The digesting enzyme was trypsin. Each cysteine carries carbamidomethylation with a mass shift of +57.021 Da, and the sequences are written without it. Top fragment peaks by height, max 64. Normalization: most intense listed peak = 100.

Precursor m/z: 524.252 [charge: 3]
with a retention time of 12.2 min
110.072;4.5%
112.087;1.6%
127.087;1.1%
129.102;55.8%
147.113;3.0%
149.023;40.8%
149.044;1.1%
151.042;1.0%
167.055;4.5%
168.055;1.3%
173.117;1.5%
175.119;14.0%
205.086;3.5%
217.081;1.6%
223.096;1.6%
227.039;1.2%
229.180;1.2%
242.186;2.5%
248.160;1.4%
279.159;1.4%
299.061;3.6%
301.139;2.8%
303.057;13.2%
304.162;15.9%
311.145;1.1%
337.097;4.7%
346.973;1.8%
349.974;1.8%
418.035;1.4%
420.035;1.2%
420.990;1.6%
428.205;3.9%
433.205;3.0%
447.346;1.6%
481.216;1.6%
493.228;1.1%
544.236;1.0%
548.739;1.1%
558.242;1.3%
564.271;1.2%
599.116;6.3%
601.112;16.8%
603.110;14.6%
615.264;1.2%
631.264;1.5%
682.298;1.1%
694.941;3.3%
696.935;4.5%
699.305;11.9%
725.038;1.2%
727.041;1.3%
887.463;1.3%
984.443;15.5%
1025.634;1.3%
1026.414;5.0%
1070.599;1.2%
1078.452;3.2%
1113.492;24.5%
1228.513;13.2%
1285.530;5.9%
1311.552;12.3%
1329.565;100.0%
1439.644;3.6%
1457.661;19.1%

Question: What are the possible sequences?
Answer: LKTDEERHEEER 99%

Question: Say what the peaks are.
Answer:
1329.565: y10
1113.492: y8
1457.661: y11
304.162: y2
984.443: y7
175.119: y1
1228.513: y9
1311.552: y10-H2O
699.305: y5
110.072: imm(H)
428.205: y6++
1439.644: y11-H2O
433.205: y3
242.186: b2
217.081: int(TD)
112.087: imm(R-NH3)
548.739: y8-NH3++
544.236: y4-H2O